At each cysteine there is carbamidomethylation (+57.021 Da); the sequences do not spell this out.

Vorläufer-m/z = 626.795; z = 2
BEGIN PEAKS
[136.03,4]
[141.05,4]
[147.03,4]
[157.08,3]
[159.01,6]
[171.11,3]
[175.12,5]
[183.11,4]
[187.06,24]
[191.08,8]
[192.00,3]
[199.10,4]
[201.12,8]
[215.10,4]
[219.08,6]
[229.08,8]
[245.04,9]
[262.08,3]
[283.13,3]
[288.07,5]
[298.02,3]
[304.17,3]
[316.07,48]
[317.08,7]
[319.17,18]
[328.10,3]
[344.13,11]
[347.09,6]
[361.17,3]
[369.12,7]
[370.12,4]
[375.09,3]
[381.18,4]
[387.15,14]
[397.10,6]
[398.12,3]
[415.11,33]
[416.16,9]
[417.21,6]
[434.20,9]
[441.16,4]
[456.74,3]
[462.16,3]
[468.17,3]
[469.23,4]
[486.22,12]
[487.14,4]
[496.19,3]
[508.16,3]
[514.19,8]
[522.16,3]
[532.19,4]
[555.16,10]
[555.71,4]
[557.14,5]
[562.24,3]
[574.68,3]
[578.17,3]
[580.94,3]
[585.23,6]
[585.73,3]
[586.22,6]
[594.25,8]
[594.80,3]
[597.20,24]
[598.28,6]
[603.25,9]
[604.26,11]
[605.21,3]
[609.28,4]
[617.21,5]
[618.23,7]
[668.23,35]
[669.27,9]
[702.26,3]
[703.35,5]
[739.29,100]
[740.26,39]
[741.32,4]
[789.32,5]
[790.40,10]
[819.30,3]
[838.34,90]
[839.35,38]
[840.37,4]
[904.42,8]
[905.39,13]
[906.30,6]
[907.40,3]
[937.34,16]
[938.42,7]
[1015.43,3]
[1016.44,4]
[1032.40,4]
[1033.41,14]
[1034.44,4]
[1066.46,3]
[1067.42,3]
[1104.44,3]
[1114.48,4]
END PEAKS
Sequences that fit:
* ADEVVAAYDSGR: 0.99
Modifications: none
Elemental formula: C52H81N15O21
Explained intensity: 62%
Backbone bonds with an ion: 9 of 11
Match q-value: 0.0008
Order not fixed by the main ion series: A1-D2, S10-G11
Identified fragments: 136.03 imm. Y, 157.08 y1-H2O, 159.01 a2, 175.12 y1, 187.06 b2, 215.10 y2-NH3, 288.07 a3, 298.02 b3-H2O, 316.07 b3, 319.17 y3, 387.15 a4, 397.10 b4-H2O, 415.11 b4, 434.20 y4, 486.22 a5, 496.19 b5-H2O, 514.19 b5, 585.23 b6, 597.20 y5, 598.28 y5 13C, 668.23 y6, 669.27 y6 13C, 739.29 y7, 740.26 y7 13C, 819.30 b8, 838.34 y8, 839.35 y8 13C, 937.34 y9, 938.42 y9 13C, 1066.46 y10

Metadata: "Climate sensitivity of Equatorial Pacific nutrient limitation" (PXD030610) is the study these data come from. Experimental condition: organism: marine plankton community; material: filtered near-surface seawater particles. Digestion enzyme: trypsin. The data come from Orbitrap Fusion. Fragment m/z values are accurate only to about 0.5.